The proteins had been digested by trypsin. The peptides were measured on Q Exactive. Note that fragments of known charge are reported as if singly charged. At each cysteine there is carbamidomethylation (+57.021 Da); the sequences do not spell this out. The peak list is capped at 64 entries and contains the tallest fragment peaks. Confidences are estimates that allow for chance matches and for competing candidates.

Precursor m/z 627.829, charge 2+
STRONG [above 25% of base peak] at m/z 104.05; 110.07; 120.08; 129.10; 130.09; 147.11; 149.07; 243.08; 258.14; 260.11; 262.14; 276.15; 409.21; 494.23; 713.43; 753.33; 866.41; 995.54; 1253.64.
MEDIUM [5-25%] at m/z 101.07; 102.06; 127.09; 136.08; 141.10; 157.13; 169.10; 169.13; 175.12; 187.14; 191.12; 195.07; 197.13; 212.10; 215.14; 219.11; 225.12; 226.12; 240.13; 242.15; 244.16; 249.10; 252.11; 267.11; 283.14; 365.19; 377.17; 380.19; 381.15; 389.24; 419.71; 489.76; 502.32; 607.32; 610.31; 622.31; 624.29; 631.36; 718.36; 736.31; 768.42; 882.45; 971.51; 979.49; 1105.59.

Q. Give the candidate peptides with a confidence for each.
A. MQLNHEIIEK, probability 99%

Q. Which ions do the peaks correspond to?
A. Imm-Q = 101.07, Imm-E = 102.06, Imm-M = 104.05, Imm-H = 110.07, y1-H2O = 129.10, y1-NH3 = 130.09, y1 = 147.11, internal QL = 242.15, b2-NH3 = 243.08, internal HE-H2O = 249.10, internal NH = 252.11, y2-H2O = 258.14, b2 = 260.11, internal HE = 267.11, y2 = 276.15, internal LNH = 365.19, b6(2+) = 377.17, internal HEI = 380.19, internal NHE = 381.15, y3 = 389.24, y8-NH3(2+) = 489.76, internal LNHE = 494.23, y4 = 502.32, b5 = 624.29, y5 = 631.36, b6-NH3 = 736.31, b6 = 753.33, y6 = 768.42, b7 = 866.41, y7 = 882.45, b8 = 979.49, y8 = 995.54, y9-H2O = 1105.59

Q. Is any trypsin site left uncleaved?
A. No, none.

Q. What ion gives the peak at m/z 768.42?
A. m/z 768.42 is due to y6, that is, the last 6 residues (HEIIEK), charge 1+.

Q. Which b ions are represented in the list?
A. b2, b5, b6, b7 and b8.

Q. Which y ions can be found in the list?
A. y1, y2, y3, y4, y5, y6, y7 and y8.